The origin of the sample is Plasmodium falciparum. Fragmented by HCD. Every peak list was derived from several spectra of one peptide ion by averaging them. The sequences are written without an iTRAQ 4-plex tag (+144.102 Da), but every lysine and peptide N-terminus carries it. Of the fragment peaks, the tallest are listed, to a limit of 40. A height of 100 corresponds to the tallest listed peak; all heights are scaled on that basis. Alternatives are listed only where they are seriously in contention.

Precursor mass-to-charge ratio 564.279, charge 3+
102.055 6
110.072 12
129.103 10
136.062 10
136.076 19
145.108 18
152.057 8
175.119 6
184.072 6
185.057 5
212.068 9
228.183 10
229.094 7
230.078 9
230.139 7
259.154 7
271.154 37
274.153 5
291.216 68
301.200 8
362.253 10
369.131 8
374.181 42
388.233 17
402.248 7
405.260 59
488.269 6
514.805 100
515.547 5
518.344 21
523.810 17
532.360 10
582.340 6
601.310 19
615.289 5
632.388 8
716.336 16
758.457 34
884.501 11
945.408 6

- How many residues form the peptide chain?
  12 residues in total.

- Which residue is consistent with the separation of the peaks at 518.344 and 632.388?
  The difference is 114.044, which corresponds to asparagine (N), residue mass 114.043.

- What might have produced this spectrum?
  NDINDDNNNLNK
Estimated confidence: firm
Competing matches: n/a

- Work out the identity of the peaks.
  145.108 is cleaved tag; 259.154 is b1; 291.216 is y1; 374.181 is b2; 388.233 is y2-NH3; 405.260 is y2; 518.344 is y3; 601.310 is b4; 632.388 is y4; 716.336 is b5; 945.408 is b7

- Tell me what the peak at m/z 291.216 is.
  Identity of m/z 291.216: y1 - the last residue (K), charge 1+.

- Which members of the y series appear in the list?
  y1, y2, y3 and y4.